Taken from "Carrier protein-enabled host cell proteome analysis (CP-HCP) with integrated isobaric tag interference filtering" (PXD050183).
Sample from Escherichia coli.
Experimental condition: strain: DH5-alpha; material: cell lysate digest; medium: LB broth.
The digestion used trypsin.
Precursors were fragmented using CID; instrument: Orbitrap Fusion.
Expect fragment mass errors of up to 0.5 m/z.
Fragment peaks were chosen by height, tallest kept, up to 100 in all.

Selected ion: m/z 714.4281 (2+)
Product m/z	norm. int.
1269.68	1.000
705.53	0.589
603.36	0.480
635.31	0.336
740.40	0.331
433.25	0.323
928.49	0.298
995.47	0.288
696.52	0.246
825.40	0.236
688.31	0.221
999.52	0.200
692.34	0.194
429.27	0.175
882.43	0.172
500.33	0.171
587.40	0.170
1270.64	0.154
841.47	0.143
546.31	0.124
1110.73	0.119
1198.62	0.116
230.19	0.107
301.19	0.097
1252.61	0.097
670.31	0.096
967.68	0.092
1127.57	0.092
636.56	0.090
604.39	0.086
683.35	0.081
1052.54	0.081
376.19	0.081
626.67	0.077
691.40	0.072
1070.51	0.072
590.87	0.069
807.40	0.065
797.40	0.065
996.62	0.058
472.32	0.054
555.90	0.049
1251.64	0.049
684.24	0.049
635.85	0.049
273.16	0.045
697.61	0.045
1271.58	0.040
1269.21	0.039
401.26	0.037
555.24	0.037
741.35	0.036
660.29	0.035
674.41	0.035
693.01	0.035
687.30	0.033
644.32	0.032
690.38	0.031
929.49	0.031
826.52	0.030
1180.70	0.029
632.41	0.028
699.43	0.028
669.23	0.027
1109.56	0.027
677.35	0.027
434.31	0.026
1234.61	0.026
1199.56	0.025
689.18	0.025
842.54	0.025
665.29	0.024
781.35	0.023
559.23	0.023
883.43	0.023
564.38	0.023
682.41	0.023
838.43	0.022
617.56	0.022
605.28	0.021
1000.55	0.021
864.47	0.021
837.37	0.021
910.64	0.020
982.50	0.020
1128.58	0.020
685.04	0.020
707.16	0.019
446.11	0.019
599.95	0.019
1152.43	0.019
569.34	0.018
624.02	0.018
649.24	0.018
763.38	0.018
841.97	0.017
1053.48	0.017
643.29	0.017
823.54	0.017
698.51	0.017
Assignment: [+229.1629]-AQASTHGIGK[+229.1629]
Confidence in the match: confident, 99%
Mods: a TMT 6/10/11-plex tag on the N-terminus and a TMT 6/10/11-plex tag on K10 | Theoretical neutral mass: 1426.8298 Da | Matched intensity: 55% | Bonds covered: 9 of 9 | Protein: Phosphoglycerate kinase (pgk, Q8XD03) | Residues: 147-156 | Protein's organism: Escherichia coli
Matched peaks: 376.19 [y1] | 433.25 [y2] | 546.31 [y3] | 603.36 [y4] | 740.40 [y5] | 841.47 [y6] | 928.49 [y7] | 999.52 [y8] | 1127.57 [y9] | 564.38 [y9 2+] | 301.19 [b1] | 429.27 [b2] | 500.33 [b3] | 587.40 [b4] | 688.31 [b5] | 825.40 [b6] | 882.43 [b7] | 995.47 [b8] | 1052.54 [b9] | 1109.56 [y9-H2O] | 670.31 [b5-H2O] | 807.40 [b6-H2O] | 864.47 [b7-H2O] | 273.16 [a1] | 401.26 [a2] | 472.32 [a3] | 559.23 [a4] | 797.40 [a6] | 705.53 [precursor-H2O 2+] | 434.31 [y2 M+1] | 604.39 [y4 M+1] | 689.18 [b5 M+1] | 741.35 [y5 M+1] | 826.52 [b6 M+1] | 883.43 [b7 M+1] | 929.49 [y7 M+1] | 996.62 [b8 M+1] | 1000.55 [y8 M+1] | 1053.48 [b9 M+1] | 1128.58 [y9 M+1]